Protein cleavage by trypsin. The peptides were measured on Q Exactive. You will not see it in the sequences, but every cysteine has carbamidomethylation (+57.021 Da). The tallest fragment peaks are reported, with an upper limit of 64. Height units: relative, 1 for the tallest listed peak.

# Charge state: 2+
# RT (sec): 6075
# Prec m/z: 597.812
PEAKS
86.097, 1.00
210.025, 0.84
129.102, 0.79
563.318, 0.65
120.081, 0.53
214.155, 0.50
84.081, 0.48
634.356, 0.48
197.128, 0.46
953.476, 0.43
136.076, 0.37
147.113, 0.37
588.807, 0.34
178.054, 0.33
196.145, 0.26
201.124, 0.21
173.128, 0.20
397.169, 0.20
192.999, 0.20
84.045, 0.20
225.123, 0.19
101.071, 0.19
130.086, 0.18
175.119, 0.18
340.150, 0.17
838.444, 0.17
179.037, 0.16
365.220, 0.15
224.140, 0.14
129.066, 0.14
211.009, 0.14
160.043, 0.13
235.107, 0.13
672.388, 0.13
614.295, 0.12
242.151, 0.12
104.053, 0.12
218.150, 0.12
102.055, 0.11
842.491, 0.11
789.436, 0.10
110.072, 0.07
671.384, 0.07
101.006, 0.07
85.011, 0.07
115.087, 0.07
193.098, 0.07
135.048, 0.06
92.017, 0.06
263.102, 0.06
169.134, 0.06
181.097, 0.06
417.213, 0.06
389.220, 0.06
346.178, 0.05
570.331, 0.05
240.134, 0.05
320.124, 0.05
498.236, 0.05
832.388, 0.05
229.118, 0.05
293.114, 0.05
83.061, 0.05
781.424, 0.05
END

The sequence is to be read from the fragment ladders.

With a charge of 2+, the precursor at m/z 597.812 amounts to 1193.609 Da as a neutral molecule.

y-ion series, C-terminus onward, starting at 19.018 (water plus a proton):
y1 147.113: +128.095 = K
y2 218.150: +71.037 = A
y3 365.220: +147.070 = F
y5 563.318: +198.098 = a gap that may be P + T (this step gives no order)
y6 634.356: +71.038 = A
y7 781.424: +147.068 = F
y8 838.444: +57.020 = G
y9 953.476: +115.032 = D
MH+ minus the last y ion: 241.14 = a gap that may be L/I + Q (this step gives no order)

Putting the steps together: [241.14 Da]DGFA[198.098 Da]FAK. This is not a full sequence.

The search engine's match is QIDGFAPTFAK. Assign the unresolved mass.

Gap 241.14 -> QI (241.143)
Gap 198.098 -> PT (198.100)
Whole peptide: calculated 1193.608 Da, measured 1193.609.

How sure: 99%
What each peak is: immonium Q-NH3 84.045; immonium K-NH3 84.081; immonium L/I 86.097; a1 101.071; immonium F 120.081; y1-H2O 129.102; y1-NH3 130.086; y1 147.113; y2-NH3 201.124; a2 214.155; y2 218.150; b2-H2O 224.140; b2-NH3 225.123; int(ID) 229.118; b2 242.151; int(DGF) 320.124; b3-NH3 340.150; int(PTF) 346.178; y3 365.220; b4-NH3 397.169; int(FAPT) 417.213; y5 563.318; prec-H2O^2+ 588.807; b6-H2O 614.295; y6 634.356; y7 781.424; y8 838.444; y9 953.476